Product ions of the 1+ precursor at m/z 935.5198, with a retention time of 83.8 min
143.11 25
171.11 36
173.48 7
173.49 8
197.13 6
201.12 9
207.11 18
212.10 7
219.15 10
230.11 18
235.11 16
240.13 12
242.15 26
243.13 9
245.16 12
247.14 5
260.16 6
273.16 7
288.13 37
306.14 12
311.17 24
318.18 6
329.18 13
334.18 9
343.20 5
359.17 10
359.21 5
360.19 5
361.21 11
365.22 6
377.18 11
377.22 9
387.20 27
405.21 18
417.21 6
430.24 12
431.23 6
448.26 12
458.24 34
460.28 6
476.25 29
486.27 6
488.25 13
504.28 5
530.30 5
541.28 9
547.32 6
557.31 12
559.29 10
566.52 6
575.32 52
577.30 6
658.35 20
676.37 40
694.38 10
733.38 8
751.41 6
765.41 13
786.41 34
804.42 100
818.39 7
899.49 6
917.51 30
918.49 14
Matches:
  AVASFVTQL (0.99)
Modifications: none; Formula: C43H70N10O13; Calculated monoisotopic mass: 934.5124 Da; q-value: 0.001; Organism: Homo sapiens; Stretches of unproven order: A1-V2
Peak annotations: 171.11 b2 | 201.12 internal VT | 207.11 internal SF-CO | 212.10 internal TQ-H2O | 219.15 internal FV-CO | 230.11 internal TQ | 235.11 internal SF | 242.15 b3 | 247.14 internal FV | 260.16 y2 | 288.13 internal ASF-H2O | 306.14 internal ASF | 311.17 b4-H2O | 329.18 b4 | 334.18 internal SFV | 343.20 y3-H2O | 361.21 y3 | 405.21 internal VASF | 448.26 a5 | 458.24 b5-H2O | 460.28 y4 | 476.25 b5 | 547.32 a6 | 557.31 b6-H2O | 575.32 b6 | 658.35 b7-H2O | 676.37 b7 | 694.38 y6 | 765.41 y7 | 786.41 b8-H2O | 804.42 b8 | 917.51 precursor-H2O | 918.49 precursor-NH3

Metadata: The sample derives from Homo sapiens. Sample conditions: run type: fraction series; strain: SK-N-MC expressing HLA-A*02:01; material: cells; health: Ewing sarcoma; treatment: untreated; extract: HLA class I peptides (bb7.2 immunoprecipitation); fraction: 5. No protease digestion was performed before the peptides were measured. The mass spectrometer used for acquisition was Orbitrap Fusion.